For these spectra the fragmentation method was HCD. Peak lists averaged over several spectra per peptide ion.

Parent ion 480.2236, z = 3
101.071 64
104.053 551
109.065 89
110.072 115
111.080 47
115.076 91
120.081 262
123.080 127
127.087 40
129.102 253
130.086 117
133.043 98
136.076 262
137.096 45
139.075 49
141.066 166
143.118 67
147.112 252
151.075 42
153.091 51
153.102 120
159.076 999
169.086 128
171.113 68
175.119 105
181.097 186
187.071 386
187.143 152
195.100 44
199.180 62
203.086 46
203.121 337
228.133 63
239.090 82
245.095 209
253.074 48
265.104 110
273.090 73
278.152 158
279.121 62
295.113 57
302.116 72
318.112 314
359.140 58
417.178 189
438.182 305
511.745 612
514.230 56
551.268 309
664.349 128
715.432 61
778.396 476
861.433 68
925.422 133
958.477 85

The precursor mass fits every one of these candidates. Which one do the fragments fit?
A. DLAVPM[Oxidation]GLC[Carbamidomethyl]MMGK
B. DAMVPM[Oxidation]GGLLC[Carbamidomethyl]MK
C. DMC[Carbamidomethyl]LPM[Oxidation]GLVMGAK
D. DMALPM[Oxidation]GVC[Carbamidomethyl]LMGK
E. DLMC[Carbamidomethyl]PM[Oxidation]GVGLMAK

Answer: B
The matched b and y ions number 1 for A, 12 for B, 1 for C, 2 for D and 1 for E.

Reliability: 0.99
Annotated peaks:
ion	m/z
y_1	147.112
y_2	278.152
y_3	438.182
y_4	551.268
y_5	664.349
y_7	778.396
y_8	925.422
y_9^2+	511.745
b_2	187.071
b_3	318.112
b_4	417.178
b_5	514.230
y_1-H2O	129.102
y_1-NH3	130.086
y_8-CH4SO	861.433
y_9-CH4SO	958.477
a_2	159.076
internal-GL-CO	143.118
internal-GL	171.113
internal-AM	203.086
internal-GGL	228.133
internal-PM[Oxidation]	245.095
internal-PM[Oxidation]G	302.116
internal-PM[Oxidation]GG	359.140
imm M	104.053
imm C(cam)	133.043